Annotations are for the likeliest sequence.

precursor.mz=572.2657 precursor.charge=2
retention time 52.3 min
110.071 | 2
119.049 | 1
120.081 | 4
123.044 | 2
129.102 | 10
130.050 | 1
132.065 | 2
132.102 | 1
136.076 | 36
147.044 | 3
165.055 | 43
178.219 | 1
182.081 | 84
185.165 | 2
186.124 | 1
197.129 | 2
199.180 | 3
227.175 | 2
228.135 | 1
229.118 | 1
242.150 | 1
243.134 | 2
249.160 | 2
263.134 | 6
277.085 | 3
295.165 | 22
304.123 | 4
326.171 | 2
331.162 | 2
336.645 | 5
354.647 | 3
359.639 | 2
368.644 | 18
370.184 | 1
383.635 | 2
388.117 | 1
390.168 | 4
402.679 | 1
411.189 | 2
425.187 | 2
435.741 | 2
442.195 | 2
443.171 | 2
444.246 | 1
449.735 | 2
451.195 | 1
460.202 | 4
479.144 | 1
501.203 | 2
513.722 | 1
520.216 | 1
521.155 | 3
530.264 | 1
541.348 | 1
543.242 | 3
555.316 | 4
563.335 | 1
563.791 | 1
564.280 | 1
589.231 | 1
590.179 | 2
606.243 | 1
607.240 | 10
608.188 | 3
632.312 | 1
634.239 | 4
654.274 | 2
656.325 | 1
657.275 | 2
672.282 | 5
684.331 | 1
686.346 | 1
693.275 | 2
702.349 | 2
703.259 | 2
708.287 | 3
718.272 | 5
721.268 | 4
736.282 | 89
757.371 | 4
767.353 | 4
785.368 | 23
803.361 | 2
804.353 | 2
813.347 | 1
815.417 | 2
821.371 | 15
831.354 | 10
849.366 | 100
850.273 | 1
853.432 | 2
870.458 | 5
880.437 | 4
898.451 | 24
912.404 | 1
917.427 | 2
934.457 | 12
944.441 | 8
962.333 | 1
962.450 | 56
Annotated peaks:
mz,ion
182.081,y_1
295.165,y_2
684.331,y_5
331.162,b_3
460.202,b_4
607.240,b_5
304.123,b_5(2+)
736.282,b_6
368.644,b_6(2+)
849.366,b_7
425.187,b_7(2+)
962.450,b_8
442.195,b_4-18
543.242,b_5-64
589.231,b_5-18
672.282,b_6-64
718.272,b_6-18
359.639,b_6-18(2+)
785.368,b_7-64
831.354,b_7-18
898.451,b_8-64
944.441,b_8-18
708.287,a_6
821.371,a_7
934.457,a_8
199.180,LL-28 internal
227.175,LL internal
243.134,EL internal
277.085,EM(ox) internal
390.168,M(ox)EL internal
479.144,SDEM(ox) internal
521.155,DEM(ox)E internal
136.076,Y immonium
Candidate: KSDEM(ox)ELLY (confidence 0.99)
PTMs: oxidation on M5 | Calculated monoisotopic mass: 1142.5165 Da | Precursor mass error: +0.3 ppm | Share of listed intensity explained: 75% | Bond coverage: 6 of 8 | From protein: Bromodomain-containing protein 9 (BRD9, Q9H8M2) | Species: Homo sapiens | Order taken from the database: K1-D3

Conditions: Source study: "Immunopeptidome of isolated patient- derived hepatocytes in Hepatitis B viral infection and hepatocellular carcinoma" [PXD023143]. The sample derives from Homo sapiens. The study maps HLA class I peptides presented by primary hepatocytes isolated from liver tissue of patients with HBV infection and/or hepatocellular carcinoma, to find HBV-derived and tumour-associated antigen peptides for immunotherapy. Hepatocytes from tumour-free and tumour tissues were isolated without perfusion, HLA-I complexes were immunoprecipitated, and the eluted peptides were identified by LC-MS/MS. Sample details: extract: HLA-I bound peptides (immunoprecipitation). These peptides were analyzed without prior protease digestion. The instrument was Orbitrap Fusion Lumos, and the fragmentation method was HCD.